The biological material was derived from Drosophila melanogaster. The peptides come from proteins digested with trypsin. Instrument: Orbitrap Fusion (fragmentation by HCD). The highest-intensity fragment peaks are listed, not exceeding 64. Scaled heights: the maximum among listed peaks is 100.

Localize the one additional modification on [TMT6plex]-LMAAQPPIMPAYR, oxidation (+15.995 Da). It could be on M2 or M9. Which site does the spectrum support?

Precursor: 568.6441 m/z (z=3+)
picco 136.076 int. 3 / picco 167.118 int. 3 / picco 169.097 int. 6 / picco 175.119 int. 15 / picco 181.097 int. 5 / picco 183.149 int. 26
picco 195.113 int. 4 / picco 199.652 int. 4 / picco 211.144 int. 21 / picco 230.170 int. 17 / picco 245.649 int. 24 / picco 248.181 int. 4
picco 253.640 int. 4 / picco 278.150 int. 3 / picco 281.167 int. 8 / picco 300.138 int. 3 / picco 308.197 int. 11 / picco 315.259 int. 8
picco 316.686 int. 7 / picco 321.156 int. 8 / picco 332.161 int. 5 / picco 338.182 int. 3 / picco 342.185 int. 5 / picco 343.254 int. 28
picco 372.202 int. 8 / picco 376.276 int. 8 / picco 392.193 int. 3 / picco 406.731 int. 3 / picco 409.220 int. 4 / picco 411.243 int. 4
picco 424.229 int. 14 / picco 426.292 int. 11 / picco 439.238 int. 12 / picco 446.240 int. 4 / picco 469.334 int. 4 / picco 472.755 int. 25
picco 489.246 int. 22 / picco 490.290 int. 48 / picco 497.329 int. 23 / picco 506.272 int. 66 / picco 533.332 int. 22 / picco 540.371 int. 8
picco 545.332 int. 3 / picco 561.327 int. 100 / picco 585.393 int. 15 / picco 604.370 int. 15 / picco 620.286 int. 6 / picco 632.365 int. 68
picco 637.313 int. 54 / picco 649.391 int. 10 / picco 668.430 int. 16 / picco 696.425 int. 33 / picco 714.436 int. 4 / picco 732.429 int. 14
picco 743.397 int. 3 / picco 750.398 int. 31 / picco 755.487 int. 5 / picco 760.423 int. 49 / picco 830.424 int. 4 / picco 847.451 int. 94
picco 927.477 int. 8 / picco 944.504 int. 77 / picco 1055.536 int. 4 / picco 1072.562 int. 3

The modified site is M2, giving [TMT6plex]-LM[Oxidation]AAQPPIMPAYR. The ion evidence from b3 at 561.327, y7 at 847.451 and y8 at 944.504 matches a modified M2 and not a modification on M9.

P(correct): 0.99
Annotated peaks:
mz,ion
175.119,y1
338.182,y2
409.220,y3
506.272,y4
253.640,y4²⁺
637.313,y5
750.398,y6
847.451,y7
424.229,y7²⁺
944.504,y8
472.755,y8²⁺
1072.562,y9
343.254,b1
490.290,b2
561.327,b3
632.365,b4
760.423,b5
321.156,y2-NH3
392.193,y3-NH3
489.246,y4-NH3
620.286,y5-NH3
830.424,y7-NH3
927.477,y8-NH3
1055.536,y9-NH3
426.292,b2-CH4SO
497.329,b3-CH4SO
696.425,b5-CH4SO
743.397,b5-NH3
315.259,a1
533.332,a3
604.370,a4
732.429,a5
167.118,int(PP-CO)
169.097,int(PA)
183.149,int(PI-CO)
195.113,int(PP)
211.144,int(PI)
300.138,int(MPA)
308.197,int(PPI)
332.161,int(PAY)
342.185,int(PIM)
439.238,int(PPIM)
136.076,Imm-Y
230.170,cleaved tag